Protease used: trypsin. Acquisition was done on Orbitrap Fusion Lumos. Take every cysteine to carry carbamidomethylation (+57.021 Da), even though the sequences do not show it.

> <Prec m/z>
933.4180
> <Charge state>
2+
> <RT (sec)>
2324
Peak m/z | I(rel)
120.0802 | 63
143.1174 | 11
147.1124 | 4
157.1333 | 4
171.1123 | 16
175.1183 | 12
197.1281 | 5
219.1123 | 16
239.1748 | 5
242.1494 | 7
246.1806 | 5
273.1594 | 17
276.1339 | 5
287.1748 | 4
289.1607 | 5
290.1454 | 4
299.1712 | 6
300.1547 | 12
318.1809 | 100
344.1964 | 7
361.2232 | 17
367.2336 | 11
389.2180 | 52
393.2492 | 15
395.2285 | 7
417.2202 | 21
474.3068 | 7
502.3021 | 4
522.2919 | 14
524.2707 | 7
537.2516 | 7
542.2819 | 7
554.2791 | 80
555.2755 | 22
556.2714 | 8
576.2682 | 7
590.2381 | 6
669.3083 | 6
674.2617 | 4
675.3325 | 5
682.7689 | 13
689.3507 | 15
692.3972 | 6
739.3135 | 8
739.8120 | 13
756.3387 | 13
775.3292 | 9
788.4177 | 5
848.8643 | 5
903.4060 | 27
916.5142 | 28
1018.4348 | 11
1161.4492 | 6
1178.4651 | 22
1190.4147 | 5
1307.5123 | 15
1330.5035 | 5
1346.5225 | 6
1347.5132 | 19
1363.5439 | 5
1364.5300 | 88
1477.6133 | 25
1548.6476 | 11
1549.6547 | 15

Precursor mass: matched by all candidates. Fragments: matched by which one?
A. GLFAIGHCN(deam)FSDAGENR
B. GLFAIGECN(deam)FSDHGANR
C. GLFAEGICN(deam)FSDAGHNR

Candidate B. b and y ions that find a matching peak: 12 for A, 19 for B and 14 for C.

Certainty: 99%
Annotation: 318.1809 = b3+, 1364.5300 = y12+, 554.2791 = y5+, 120.0802 = imm. F, 389.2180 = b4+, 903.4060 = y8+, 1477.6133 = y13+, 1178.4651 = y10+, 417.2202 = y4+, 1347.5132 = y12-NH3+, 361.2232 = a4+, 171.1123 = b2+, 219.1123 = FA internal, 1549.6547 = y14+ 13C, 1307.5123 = y11+, 756.3387 = y7+, 682.7689 = y12++, 739.8120 = y13++ 13C, 300.1547 = IGE internal, 175.1183 = y1+, 1018.4348 = y9+, 143.1174 = a2+, 1548.6476 = y14+, 739.3135 = y13++, 242.1494 = AIG internal, 474.3068 = a5+, 537.2516 = y5-NH3+, 669.3083 = y6+, 1346.5225 = y12-H2O+, 289.1607 = y2+, 502.3021 = b5+